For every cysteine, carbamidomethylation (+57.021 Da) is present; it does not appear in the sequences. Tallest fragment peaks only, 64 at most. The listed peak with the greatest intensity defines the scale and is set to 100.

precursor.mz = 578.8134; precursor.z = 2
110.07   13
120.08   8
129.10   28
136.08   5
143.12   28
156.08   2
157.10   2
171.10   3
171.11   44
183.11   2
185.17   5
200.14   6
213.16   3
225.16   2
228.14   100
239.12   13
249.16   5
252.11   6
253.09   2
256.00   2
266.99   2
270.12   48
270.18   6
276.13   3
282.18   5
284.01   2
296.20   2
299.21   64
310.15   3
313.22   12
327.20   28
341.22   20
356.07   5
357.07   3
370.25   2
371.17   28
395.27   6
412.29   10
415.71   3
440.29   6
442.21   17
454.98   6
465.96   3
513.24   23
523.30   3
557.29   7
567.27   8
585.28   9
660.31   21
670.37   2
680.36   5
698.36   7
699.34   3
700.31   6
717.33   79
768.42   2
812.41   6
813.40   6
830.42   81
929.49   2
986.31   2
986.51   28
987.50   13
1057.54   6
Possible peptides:
1) VAGVLGFAATHN (secure, 99%)
Modified residues: none
Elemental formula: C52H81N15O15
Monoisotopic mass: 1155.6037 Da
Backbone bonds with an ion: 10 of 11
Explained peaks:
ion	m/z
imm H	110.07
imm F	120.08
internal GV-CO	129.10
a2	143.12
internal GV	157.10
b2	171.11
internal VL-CO	185.17
a3	200.14
internal VL	213.16
b3	228.14
internal TH	239.12
y2-H2O	252.11
y2-NH3	253.09
y2	270.12
internal GVL	270.18
internal GFA	276.13
a4	299.21
internal ATH	310.15
b4	327.20
internal AGVL	341.22
y3	371.17
a5	412.29
y8²⁺	415.71
b5	440.29
y4	442.21
y5	513.24
y6	660.31
y7-NH3	700.31
y7	717.33
y8-H2O	812.41
y8-NH3	813.40
y8	830.42
y9	929.49
y10	986.51
y11	1057.54

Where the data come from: The sample under study is from Homo sapiens. Fragmentation method: HCD.